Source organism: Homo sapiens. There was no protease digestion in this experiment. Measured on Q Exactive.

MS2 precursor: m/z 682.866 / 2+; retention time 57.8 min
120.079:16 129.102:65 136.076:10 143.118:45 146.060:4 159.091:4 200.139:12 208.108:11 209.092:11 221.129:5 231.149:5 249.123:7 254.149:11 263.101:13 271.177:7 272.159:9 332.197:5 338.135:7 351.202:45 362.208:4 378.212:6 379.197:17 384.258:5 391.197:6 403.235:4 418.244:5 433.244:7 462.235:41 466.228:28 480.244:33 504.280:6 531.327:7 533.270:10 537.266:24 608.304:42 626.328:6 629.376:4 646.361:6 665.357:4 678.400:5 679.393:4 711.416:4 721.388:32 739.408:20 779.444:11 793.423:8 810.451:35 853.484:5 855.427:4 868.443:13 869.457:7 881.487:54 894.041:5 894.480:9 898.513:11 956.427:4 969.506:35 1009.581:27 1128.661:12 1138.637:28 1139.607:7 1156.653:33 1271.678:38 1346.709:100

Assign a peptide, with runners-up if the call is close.
1) QPGITFIAAKFDG | confident, 99%

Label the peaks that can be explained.
  120.079 imm(F)
  200.139 AK internal
  208.108 b2-H2O
  209.092 b2-NH3
  221.129 TF-CO internal
  249.123 TF internal
  254.149 GIT-H2O internal
  263.101 FD internal
  271.177 AAK internal
  272.159 GIT internal
  332.197 FIA internal
  338.135 y3
  362.208 ITF internal
  378.212 b4-H2O
  379.197 b4-NH3
  384.258 IAAK internal
  391.197 KFD internal
  403.235 FIAA internal
  418.244 AAKF internal
  433.244 TFIA internal
  462.235 AKFD internal
  466.228 y4
  480.244 b5-NH3
  537.266 y5
  608.304 y6
  626.328 b6-H2O
  721.388 y7
  739.408 b7-H2O
  810.451 b8-H2O
  881.487 b9-H2O
  969.506 y9
  1009.581 b10-H2O
  1139.607 y11
  1156.653 b11-H2O
  1271.678 b12-H2O

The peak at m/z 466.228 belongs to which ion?
m/z 466.228 is assigned as y4, that is, the last 4 residues (KFDG), charge 1+.

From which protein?
Cathepsin D (CTSD, P07339), residues 185 to 197.

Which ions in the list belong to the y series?
y3, y4, y5, y6, y7, y9 and y11.